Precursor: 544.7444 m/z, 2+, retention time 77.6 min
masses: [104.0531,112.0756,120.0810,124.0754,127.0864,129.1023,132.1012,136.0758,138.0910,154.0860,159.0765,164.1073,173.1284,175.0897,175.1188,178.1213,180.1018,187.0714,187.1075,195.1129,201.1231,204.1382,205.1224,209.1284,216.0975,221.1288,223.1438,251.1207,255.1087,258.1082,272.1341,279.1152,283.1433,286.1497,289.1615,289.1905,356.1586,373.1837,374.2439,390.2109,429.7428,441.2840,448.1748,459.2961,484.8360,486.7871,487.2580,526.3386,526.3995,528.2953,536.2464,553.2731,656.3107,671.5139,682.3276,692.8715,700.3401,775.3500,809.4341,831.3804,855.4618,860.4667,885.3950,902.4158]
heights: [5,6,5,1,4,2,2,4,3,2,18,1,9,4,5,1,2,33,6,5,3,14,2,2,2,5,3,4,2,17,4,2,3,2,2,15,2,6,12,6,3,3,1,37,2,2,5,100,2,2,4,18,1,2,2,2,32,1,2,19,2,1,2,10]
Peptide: DAAMFYTNR
Probability correct: 99%
Other candidates: none close
PTMs: none | Molecular formula: C47H69N13O15S | Monoisotopic mass: 1087.4757 Da | Matched intensity: 40% | Bonds covered: 7 of 8 | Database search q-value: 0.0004 | From protein: Adenylyl cyclase-associated protein 1 (CAP1, Q01518) | Residues: 159-167 | Organism: Homo sapiens
Marked peaks: b2 (187.0714), y5 (700.3401), y6 (831.3804), y4 (553.2731), a2 (159.0765), b3 (258.1082), y7 (902.4158), y3 (390.2109), y3-NH3 (373.1837), y1 (175.1188), immonium M (104.0531), immonium F (120.0810), immonium Y (136.0758), y4-NH3 (536.2464), y2-NH3 (272.1341), y2 (289.1615), y7-NH3 (885.3950), y5-H2O (682.3276)

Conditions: The sample derives from Homo sapiens. The sample: material: peripheral blood mononuclear cells; clinical group: acute myeloid leukemia; extract: HLA-bound peptides (immunoprecipitation). Proteolytic digestion was not part of the sample preparation. Fragmentation was done with HCD.